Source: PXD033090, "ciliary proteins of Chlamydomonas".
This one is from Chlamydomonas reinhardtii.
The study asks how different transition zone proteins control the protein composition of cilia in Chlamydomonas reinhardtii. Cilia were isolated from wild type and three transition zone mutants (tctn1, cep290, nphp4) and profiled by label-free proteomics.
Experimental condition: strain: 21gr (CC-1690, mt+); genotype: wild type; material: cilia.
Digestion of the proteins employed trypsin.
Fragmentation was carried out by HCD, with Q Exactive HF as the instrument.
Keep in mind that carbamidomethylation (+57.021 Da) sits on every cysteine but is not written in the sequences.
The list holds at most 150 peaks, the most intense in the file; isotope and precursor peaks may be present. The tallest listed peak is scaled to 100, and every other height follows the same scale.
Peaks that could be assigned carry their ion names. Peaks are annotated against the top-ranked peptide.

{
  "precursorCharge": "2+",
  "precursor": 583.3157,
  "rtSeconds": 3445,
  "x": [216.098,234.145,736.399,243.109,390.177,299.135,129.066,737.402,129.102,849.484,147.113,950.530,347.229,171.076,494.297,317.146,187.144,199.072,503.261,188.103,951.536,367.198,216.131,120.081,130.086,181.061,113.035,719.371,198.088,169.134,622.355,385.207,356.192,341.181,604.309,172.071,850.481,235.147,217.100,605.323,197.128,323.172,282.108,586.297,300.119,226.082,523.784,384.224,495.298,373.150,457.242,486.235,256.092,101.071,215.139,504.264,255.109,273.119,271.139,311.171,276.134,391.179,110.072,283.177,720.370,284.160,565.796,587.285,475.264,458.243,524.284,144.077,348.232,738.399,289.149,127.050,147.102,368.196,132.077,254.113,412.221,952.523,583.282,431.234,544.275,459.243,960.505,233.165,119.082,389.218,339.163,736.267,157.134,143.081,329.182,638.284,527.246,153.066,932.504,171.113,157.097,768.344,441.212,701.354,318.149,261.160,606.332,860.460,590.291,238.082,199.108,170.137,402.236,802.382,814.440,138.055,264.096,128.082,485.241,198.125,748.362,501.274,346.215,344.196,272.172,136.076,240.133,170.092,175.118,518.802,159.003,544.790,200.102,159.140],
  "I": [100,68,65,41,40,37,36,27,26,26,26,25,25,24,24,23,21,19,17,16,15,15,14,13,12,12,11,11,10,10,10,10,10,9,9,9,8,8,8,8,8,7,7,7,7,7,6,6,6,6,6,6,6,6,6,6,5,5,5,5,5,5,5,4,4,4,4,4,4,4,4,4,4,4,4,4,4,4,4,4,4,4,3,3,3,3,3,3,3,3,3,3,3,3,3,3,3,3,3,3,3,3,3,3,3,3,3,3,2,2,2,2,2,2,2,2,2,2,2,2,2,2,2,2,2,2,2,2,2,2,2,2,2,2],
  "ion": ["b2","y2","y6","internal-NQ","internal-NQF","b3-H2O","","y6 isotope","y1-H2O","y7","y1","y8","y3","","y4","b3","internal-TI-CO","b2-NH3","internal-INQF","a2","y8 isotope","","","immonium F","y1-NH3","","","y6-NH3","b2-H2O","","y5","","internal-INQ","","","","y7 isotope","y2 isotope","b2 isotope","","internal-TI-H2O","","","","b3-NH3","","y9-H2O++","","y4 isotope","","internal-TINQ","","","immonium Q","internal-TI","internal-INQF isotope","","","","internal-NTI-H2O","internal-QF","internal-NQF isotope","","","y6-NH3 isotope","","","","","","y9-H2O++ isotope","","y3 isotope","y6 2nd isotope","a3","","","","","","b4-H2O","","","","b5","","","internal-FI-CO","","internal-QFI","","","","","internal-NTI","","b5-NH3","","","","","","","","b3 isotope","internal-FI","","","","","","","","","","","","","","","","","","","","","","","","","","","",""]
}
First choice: TNTINQFISK
Certainty: confident, 99%
Alternative assignments: none
Modifications: none; Chemical formula: C51H84N14O17; Calculated mass: 1164.6139 Da; Explained intensity: 68%